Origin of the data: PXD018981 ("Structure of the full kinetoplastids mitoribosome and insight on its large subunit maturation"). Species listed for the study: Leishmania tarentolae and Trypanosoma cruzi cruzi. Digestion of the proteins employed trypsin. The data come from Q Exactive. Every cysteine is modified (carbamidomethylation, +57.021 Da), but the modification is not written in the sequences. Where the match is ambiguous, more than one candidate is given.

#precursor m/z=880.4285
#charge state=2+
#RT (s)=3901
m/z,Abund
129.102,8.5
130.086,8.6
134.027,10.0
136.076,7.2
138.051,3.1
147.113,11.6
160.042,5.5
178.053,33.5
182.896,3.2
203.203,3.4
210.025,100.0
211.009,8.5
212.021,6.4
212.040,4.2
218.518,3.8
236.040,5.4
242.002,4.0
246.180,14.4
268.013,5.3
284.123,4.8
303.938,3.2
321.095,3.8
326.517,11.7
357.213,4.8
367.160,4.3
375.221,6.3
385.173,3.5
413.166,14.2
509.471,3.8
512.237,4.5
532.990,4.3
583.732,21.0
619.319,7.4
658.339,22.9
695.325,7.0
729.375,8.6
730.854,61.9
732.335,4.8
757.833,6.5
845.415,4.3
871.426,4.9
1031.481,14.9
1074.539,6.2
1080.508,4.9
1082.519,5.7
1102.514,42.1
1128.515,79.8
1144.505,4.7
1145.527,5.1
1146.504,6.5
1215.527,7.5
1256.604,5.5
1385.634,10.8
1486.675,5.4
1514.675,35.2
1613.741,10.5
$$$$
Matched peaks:
* 129.10 = y1-H2O
* 130.09 = y1-NH3
* 136.08 = Y immonium
* 147.11 = y1
* 246.18 = y2
* 284.12 = PEG internal
* 357.21 = y3-H2O
* 375.22 = y3
* 413.17 = PEGE internal
* 512.24 = PGEEV internal
* 619.32 = b5
* 658.34 = y6
* 729.38 = y7
* 730.85 = y13++
* 757.83 = b14++
* 845.42 = b7
* 871.43 = parent-H2O++
* 1031.48 = b9
* 1102.51 = b10
* 1385.63 = b13
* 1486.68 = a14
* 1514.68 = b14
* 1613.74 = b15
Candidates:
* IADYRPEGEAPGEEVK - 0.50
* LADYRPEGEAPGEEVK - 0.50
Observed mass: 1758.842 Da